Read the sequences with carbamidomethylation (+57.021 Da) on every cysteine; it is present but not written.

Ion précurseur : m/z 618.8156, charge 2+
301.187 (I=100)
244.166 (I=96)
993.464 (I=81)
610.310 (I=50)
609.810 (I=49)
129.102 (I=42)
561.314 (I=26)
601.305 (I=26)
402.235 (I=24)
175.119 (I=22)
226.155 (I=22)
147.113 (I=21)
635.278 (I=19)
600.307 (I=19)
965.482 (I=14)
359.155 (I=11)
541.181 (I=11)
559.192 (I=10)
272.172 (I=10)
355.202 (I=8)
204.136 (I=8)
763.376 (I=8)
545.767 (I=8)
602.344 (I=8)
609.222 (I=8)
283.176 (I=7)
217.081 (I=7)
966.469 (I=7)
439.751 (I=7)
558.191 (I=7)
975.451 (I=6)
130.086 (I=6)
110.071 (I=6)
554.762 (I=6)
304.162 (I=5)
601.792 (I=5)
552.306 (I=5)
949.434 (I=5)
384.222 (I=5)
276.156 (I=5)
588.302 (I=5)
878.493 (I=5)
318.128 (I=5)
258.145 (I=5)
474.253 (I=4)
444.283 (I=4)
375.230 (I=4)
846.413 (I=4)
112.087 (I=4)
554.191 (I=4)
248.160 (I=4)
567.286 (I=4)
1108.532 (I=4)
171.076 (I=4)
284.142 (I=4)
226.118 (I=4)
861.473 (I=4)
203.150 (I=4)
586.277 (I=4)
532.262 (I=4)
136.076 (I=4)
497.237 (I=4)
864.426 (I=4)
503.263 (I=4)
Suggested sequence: AYREDKTEPK (confidence 99%)
Mods: none | Molecular formula: C53H85N15O19 | Monoisotopic mass: 1235.6146 Da | Error: +1.6 ppm | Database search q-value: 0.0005 | Protein match: Cyclin-dependent kinase 13 (CDK13, Q14004) | Residues: 299-308 | Taxon: Homo sapiens
Labelled peaks:
112.087  R-NH3 immonium
129.102  y1-H2O
130.086  y1-NH3
136.076  Y immonium
147.113  y1
226.155  y2-H2O
244.166  y2
355.202  y3-H2O
474.253  y4
497.237  b8++
545.767  b9++
602.344  y5
609.810  prec-H2O++
610.310  prec-NH3++
635.278  b5
763.376  b6
846.413  y7
864.426  b7
975.451  b8-H2O
993.464  b8

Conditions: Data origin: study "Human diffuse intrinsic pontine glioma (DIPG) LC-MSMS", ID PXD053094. The sample was sourced from Homo sapiens. Protein cleavage by trypsin. The peptide ions were fragmented by HCD; the mass spectrometer was Q Exactive HF.